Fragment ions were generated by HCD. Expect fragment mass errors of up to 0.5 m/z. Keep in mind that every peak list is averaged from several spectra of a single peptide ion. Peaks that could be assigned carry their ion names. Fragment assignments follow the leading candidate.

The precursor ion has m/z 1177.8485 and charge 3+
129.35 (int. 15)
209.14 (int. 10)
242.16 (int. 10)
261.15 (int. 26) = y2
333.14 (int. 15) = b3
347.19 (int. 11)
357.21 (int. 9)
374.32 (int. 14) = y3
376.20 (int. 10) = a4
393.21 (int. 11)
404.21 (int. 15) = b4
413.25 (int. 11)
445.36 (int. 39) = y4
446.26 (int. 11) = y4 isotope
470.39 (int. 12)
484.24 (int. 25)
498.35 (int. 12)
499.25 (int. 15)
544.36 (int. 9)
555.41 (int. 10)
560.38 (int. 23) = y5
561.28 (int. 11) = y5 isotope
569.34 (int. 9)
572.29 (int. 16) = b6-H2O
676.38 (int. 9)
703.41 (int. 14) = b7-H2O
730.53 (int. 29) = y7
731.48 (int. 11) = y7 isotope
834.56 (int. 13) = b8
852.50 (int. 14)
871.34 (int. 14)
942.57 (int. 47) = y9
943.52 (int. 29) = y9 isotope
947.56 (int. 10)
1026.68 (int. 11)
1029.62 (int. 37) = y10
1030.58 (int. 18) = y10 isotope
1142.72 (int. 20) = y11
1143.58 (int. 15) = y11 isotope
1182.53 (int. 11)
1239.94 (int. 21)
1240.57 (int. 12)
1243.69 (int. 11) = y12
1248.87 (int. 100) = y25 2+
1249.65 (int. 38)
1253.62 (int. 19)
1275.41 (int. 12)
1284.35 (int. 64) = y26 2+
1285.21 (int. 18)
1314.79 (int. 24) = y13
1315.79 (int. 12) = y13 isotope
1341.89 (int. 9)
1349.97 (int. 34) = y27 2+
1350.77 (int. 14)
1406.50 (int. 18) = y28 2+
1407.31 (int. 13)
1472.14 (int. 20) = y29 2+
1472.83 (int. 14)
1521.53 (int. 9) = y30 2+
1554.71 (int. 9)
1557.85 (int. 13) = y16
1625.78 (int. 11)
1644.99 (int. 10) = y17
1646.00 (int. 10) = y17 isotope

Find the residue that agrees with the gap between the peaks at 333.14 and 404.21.
Difference 71.07, in line with alanine (A) (residue mass 71.04).

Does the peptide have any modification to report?
Yes, the peptide has carbamidomethylation on C2.

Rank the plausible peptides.
1. GC(+57.02)DASVMLMAPNGDDESHSGADATLSPDAVDAINK 0.99

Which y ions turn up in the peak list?
y2, y3, y4, y5, y7, y9, y10, y11, y12, y13, y16, y17, y25, y26, y27, y28, y29 and y30.

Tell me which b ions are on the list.
b3, b4 and b8.

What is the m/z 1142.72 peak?
m/z 1142.72 corresponds to y11, i.e. the last 11 residues (LSPDAVDAINK), charge 1+.